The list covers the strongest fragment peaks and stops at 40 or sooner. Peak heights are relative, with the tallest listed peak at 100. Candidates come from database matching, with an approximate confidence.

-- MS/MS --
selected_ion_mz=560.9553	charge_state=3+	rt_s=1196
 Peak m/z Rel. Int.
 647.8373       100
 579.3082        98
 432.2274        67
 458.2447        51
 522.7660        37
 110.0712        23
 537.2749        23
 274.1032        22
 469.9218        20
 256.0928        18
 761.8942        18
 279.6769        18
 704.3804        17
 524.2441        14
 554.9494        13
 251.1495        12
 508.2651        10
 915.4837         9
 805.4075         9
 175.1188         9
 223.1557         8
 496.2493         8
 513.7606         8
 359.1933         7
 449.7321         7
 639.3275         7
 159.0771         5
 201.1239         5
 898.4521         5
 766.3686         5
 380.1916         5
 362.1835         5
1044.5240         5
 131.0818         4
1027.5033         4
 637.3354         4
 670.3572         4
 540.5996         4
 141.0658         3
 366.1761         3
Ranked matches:
* ASDIHIEPMENRLR	almost certain
PTMs: none | Molecular formula: C70H117N23O23S | Theoretical neutral mass: 1679.8413 Da | Precursor error: +1.6 ppm | Cleavages seen: 9 of 13 | Species: Akkermansia muciniphila | Precursor neutral mass: 1679.844 Da | Residues the ladder does not order: P8-E10, N11-L13
Peak labels: y1+ 175.1188, y4++ 279.6769, y7+ 915.4837, y7++ 458.2447, y8+ 1044.5240, y8++ 522.7660, y9++ 579.3082, y10++ 647.8373, y11++ 704.3804, y11+++ 469.9218, y12++ 761.8942, y12+++ 508.2651, y13++ 805.4075, y13+++ 537.2749, b2+ 159.0771, b3+ 274.1032, b5+ 524.2441, b6+ 637.3354, b7+ 766.3686, y5-NH3+ 670.3572, y7-NH3+ 898.4521, y7-NH3++ 449.7321, y8-NH3+ 1027.5033, y8-H2O++ 513.7606, y10-NH3++ 639.3275, b2-H2O+ 141.0658, b3-H2O+ 256.0928, a2+ 131.0818, a5+ 496.2493, precursor-H2O+++ 554.9494, internal IH-CO 223.1557, internal IH 251.1495, internal HIE-H2O 362.1835, internal DIH 366.1761, internal HIE 380.1916, imm. H 110.0712

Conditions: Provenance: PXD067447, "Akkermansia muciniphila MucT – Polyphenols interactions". Species of origin: Akkermansia muciniphila ATCC BAA-835. Conditions of this sample: strain: MucT (ATCC BAA-835); material: cells; medium: basal medium; treatment: vehicle control; time: 21 h. Protein cleavage by trypsin. MS instrument: Orbitrap Exploris 480 | fragmentation: HCD.